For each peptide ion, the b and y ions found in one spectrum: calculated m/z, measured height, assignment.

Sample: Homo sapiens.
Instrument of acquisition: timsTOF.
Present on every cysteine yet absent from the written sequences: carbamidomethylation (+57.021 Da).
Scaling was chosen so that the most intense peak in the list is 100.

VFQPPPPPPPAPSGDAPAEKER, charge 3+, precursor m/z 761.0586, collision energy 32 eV
(247.144) 30 = b2, (375.203) 62 = b3, (400.717) 66 = y7^2,
(458.230) 18 = y8^2, (472.255) 41 = b4, (561.299) 22 = y4,
(569.308) 30 = b5, (578.783) 69 = y11^2, (632.336) 13 = y5,
(729.389) 22 = y6, (800.426) 32 = y7, (808.407) 47 = y16^2,
(856.934) 32 = y17^2, (905.460) 51 = y18^2, (953.987) 100 = y19^2,
(1156.559) 26 = y11, (1421.702) 26 = y14

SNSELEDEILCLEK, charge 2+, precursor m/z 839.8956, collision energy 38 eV
(276.155) 75 = y2, (289.114) 66 = b3, (389.239) 56 = y3,
(418.157) 66 = b4, (531.241) 50 = b5, (549.270) 69 = y4,
(660.284) 24 = b6, (662.354) 82 = y5, (775.310) 45 = b7,
(775.438) 59 = y6, (904.353) 100 = b8, (904.481) 43 = y7,
(1017.437) 43 = b9, (1019.508) 63 = y8, (1130.521) 66 = b10,
(1148.550) 97 = y9, (1261.634) 69 = y10, (1390.677) 23 = y11,
(1403.636) 34 = b12, (1477.709) 59 = y12

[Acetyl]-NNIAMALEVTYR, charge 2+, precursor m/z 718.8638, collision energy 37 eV
(271.104) 33 = b2, (338.182) 44 = y2, (384.188) 38 = b3,
(439.230) 35 = y3, (455.225) 53 = b4, (538.298) 62 = y4,
(657.302) 17 = b6, (667.341) 46 = y5, (770.387) 42 = b7,
(780.425) 47 = y6, (851.462) 33 = y7, (982.503) 100 = y8,
(1053.540) 42 = y9, (1166.624) 17 = y10, (1262.609) 26 = b11

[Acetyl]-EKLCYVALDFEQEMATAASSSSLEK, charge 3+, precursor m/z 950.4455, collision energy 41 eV
(276.155) 33 = y2, (300.155) 30 = b2, (389.239) 39 = y3,
(413.239) 30 = b3, (418.205) 85 = b6^2, (476.271) 40 = y4,
(490.748) 46 = y10^2, (510.265) 75 = b8^2, (526.267) 44 = y11^2,
(563.304) 23 = y5, (567.779) 48 = b9^2, (573.270) 33 = b4,
(641.313) 47 = b10^2, (650.336) 15 = y6, (705.834) 25 = b11^2,
(720.338) 32 = y14^2, (736.333) 22 = b5, (737.368) 50 = y7,
(784.859) 23 = y15^2, (808.405) 100 = y8, (834.385) 61 = b13^2,
(835.402) 51 = b6, (879.442) 18 = y9, (899.905) 54 = b14^2,
(906.439) 70 = b7, (972.449) 32 = y18^2, (980.490) 28 = y10,
(1007.967) 31 = y19^2, (1019.523) 33 = b8, (1021.466) 42 = b17^2,
(1051.527) 34 = y11, (1056.984) 21 = b18^2, (1057.502) 43 = y20^2,
(1134.550) 29 = b9, (1182.567) 18 = y12, (1281.618) 18 = b10,
(1311.610) 24 = y13, (1410.661) 16 = b11, (1439.668) 21 = y14,
(1667.762) 17 = b13

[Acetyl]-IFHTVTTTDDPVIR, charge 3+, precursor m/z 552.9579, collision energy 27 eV
(387.271) 30 = y3, (440.229) 100 = b3, (484.324) 91 = y4,
(541.277) 22 = b4, (599.351) 50 = y5, (609.322) 60 = y11^2,
(640.345) 26 = b5, (677.852) 54 = y12^2, (714.378) 67 = y6,
(741.393) 24 = b6, (815.426) 35 = y7, (842.441) 51 = b7,
(916.473) 29 = y8

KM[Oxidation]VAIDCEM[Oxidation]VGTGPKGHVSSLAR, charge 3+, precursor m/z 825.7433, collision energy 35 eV
(674.354) 26 = b6, (821.422) 20 = y16^2, (825.388) 55 = b15^2,
(826.453) 12 = y8, (922.429) 23 = b17^2, (958.951) 100 = y18^2,
(1015.479) 18 = b19^2, (1015.493) 25 = y19^2, (1100.546) 7 = y21^2

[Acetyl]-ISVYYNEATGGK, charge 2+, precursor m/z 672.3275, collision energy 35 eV
(243.134) 38 = b2, (261.156) 36 = y3, (362.203) 52 = y4,
(433.241) 68 = y5, (562.283) 88 = y6, (676.326) 45 = y7,
(839.389) 100 = y8, (1002.453) 45 = y9

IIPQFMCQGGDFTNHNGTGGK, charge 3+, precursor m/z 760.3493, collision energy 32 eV
(227.175) 72 = b2, (419.225) 36 = y5, (452.287) 51 = b4,
(516.747) 69 = y10^2, (533.268) 47 = y6, (574.260) 49 = y11^2,
(599.355) 38 = b5, (631.281) 90 = y13^2, (670.327) 45 = y7,
(730.396) 41 = b6, (775.326) 39 = y15^2, (784.370) 34 = y8,
(840.846) 74 = y16^2, (885.417) 36 = y9, (914.380) 56 = y17^2,
(930.911) 44 = b16^2, (978.410) 67 = y18^2, (1018.485) 41 = b8,
(1026.936) 100 = y19^2, (1032.486) 41 = y10, (1038.457) 48 = b19^2,
(1147.513) 32 = y11, (1261.556) 26 = y13

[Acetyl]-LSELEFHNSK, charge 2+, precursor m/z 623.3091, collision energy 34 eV
(348.188) 54 = y3, (485.247) 96 = y4, (485.261) 29 = b4,
(614.303) 59 = b5, (632.315) 31 = y5, (761.358) 100 = y6,
(761.372) 78 = b6, (874.442) 75 = y7, (898.430) 25 = b7,
(1003.484) 24 = y8, (1090.516) 19 = y9